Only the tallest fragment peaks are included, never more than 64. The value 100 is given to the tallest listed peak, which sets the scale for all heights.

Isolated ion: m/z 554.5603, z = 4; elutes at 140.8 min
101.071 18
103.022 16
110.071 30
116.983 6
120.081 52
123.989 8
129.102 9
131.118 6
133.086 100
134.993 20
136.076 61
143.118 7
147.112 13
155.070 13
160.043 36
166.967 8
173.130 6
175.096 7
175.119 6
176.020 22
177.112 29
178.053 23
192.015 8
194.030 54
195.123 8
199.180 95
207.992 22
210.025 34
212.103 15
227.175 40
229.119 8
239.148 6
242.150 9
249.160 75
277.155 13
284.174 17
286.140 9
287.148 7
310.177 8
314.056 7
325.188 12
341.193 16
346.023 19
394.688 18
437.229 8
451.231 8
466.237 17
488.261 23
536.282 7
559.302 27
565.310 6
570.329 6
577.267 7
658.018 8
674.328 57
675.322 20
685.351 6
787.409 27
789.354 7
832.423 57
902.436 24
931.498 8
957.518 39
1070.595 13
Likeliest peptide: LLQELSHPNIIGLLDAFGHK
Confidence: 0.99
Other candidates: -
Formula: C102H163N27O28
Theoretical neutral mass: 2214.2161 Da
Matched intensity: 36%
Protein match: Cyclin-dependent kinase 7 (CDK7, P50613)
Taxon: Homo sapiens
Matched peaks: 101.071: immonium Q | 110.071: immonium H | 120.081: immonium F | 129.102: y1-H2O | 147.112: y1 | 199.180: a2 | 227.175: b2 | 284.174: y2 | 325.188: internal-PNI | 341.193: y3 | 488.261: y4 | 559.302: y5 | 674.328: y6 | 787.409: y7 | 957.518: y9 | 1070.595: y10

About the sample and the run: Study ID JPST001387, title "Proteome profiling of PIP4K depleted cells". The sample was obtained from Homo sapiens. Conditions of this sample: strain: U2OS; material: cells. Digestion: trypsin. Which instrument? Q Exactive.